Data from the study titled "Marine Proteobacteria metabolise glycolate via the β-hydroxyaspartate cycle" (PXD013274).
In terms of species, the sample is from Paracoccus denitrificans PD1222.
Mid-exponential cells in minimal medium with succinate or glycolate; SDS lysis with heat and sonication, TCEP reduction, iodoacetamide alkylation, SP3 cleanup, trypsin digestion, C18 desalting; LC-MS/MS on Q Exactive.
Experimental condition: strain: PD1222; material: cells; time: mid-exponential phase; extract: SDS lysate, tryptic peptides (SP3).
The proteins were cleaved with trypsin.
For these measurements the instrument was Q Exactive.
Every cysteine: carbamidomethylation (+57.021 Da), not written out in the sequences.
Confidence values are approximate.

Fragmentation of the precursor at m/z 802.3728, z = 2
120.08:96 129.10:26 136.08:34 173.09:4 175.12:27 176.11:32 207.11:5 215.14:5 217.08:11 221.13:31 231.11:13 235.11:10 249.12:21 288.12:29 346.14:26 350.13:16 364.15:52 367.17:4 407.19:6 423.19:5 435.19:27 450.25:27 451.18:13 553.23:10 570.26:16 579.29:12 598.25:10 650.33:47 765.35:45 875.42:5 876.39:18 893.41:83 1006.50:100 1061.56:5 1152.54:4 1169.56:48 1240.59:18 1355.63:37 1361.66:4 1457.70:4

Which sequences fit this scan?
- FTDAYLQDAEFQR 99%

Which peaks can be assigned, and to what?
175.12 [y1] | 450.25 [y3] | 579.29 [y4] | 650.33 [y5] | 765.35 [y6] | 893.41 [y7] | 1006.50 [y8] | 1169.56 [y9] | 1240.59 [y10] | 1355.63 [y11] | 249.12 [b2] | 364.15 [b3] | 435.19 [b4] | 598.25 [b5] | 876.39 [y7-NH3] | 1152.54 [y9-NH3] | 231.11 [b2-H2O] | 346.14 [b3-H2O] | 221.13 [a2] | 407.19 [a4] | 570.26 [a5] | 207.11 [internal-AY-CO] | 217.08 [internal-TD] | 235.11 [internal-AY] | 288.12 [internal-TDA] | 350.13 [internal-DAY] | 451.18 [internal-TDAY] | 120.08 [imm. F] | 136.08 [imm. Y]

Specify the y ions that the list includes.
y1, y3, y4, y5, y6, y7, y8, y9, y10 and y11.